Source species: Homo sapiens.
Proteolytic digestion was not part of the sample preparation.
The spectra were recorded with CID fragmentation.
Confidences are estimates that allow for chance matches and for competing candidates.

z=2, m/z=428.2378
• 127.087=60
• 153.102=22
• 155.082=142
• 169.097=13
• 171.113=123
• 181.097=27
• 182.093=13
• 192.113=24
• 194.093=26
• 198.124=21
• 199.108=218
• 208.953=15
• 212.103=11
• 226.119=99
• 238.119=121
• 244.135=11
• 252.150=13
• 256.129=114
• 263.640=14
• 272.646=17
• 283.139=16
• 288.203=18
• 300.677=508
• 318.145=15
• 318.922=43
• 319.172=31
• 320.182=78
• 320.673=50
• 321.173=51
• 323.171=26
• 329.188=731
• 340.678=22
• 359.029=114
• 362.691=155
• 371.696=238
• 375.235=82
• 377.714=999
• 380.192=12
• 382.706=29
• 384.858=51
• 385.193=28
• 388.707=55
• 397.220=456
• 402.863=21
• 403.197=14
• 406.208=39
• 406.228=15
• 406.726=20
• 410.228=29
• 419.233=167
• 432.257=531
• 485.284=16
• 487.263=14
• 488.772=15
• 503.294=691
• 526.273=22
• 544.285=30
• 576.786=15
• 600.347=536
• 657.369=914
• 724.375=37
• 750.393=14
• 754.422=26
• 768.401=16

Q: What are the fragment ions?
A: y2 = 288.20; y3 = 375.24; y4 = 432.26; y5 = 503.29; y5^2+ = 252.15; y6 = 600.35; y6^2+ = 300.68; y7 = 657.37; y7^2+ = 329.19; y8 = 754.42; y8^2+ = 377.71; b2 = 199.11; b3 = 256.13; b8 = 724.38; b8^2+ = 362.69; y5-H2O = 485.28; y7-H2O^2+ = 320.18; y7-NH3^2+ = 320.67; b2-H2O = 181.10; b3-H2O = 238.12; b5-H2O = 406.21; a2 = 171.11; precursor-H2O^2+ = 419.23; int. PG-CO = 127.09; int. PG = 155.08; int. PA = 169.10; int. GPA = 226.12; int. GPAG = 283.14; int. PGPA = 323.17; int. PGPAG = 380.19

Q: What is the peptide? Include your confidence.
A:
* TPGPAGSRL (confidence 0.99)

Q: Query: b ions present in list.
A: b2, b3 and b8.

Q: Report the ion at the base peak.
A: That's y8^2+ at m/z 377.714, in other words the last 8 residues (PGPAGSRL), charge 2+.